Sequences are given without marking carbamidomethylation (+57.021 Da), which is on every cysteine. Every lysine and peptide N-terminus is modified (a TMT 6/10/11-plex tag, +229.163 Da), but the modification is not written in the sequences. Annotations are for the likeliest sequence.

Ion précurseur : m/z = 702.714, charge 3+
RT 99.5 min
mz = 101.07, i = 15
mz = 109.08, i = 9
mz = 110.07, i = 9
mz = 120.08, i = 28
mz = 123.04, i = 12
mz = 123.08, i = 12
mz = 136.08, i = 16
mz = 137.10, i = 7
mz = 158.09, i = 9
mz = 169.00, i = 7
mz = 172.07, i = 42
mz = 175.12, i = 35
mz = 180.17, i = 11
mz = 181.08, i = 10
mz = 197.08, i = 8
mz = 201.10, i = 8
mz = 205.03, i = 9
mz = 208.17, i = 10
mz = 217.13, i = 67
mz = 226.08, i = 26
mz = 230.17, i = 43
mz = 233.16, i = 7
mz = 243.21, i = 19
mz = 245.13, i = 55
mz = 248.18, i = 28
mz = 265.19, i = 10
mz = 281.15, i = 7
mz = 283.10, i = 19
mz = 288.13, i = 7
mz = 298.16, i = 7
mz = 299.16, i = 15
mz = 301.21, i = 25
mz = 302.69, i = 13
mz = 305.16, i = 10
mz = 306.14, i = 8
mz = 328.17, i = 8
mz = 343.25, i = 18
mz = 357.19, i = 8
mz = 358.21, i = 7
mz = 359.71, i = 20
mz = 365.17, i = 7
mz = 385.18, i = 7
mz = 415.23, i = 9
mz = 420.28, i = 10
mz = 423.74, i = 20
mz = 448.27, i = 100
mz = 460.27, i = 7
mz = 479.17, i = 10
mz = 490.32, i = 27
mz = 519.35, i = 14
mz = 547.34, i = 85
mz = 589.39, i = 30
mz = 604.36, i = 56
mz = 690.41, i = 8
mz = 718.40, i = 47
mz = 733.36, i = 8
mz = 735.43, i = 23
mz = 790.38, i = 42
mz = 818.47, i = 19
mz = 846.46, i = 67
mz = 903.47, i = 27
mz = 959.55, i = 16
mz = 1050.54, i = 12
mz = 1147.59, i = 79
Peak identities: 101.07 immonium Q; 120.08 immonium F; 136.08 immonium Y; 158.09 y1-17; 172.07 int. GN; 175.12 y1; 217.13 int. PF-28; 230.17 cleaved tag; 245.13 int. PF; 288.13 int. GFT-18; 301.21 b1; 305.16 y2-17; 306.14 int. GFT; 358.21 int. LPF; 415.23 int. PFIG; 420.28 a2; 448.27 b2; 519.35 a3; 547.34 b3; 604.36 b4; 690.41 a5; 718.40 b5; 733.36 y5; 790.38 y6; 818.47 a6; 846.46 b6; 903.47 y7; 959.55 b7; 1050.54 y8; 1147.59 y9
Suggested sequence: AFVGNQLPFIGFTYFR
Certainty: near certain
Other contenders: n/a
Mods: only the fixed ones
Elemental formula: C101[13C]4H149N22[15N]O23
Bond coverage: 12 of 15
Protein match: Rho-associated protein kinase 2 (Rock2, P70336)
Protein positions: 402-417
Organism: Mus musculus
Measured neutral mass: 2105.120 Da
Order not fixed by the main ion series: F12-F15

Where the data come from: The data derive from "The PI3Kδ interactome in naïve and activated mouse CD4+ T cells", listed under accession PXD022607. The sample was sourced from Mus musculus. Conditions of this sample: material: CD4+ T cell blasts; extract: streptavidin affinity purification; mixed: p110δ-AviTag vs control pull-down, unstimulated vs TCR-stimulated. The proteins underwent trypsin digestion. Acquired on Q Exactive Plus with HCD.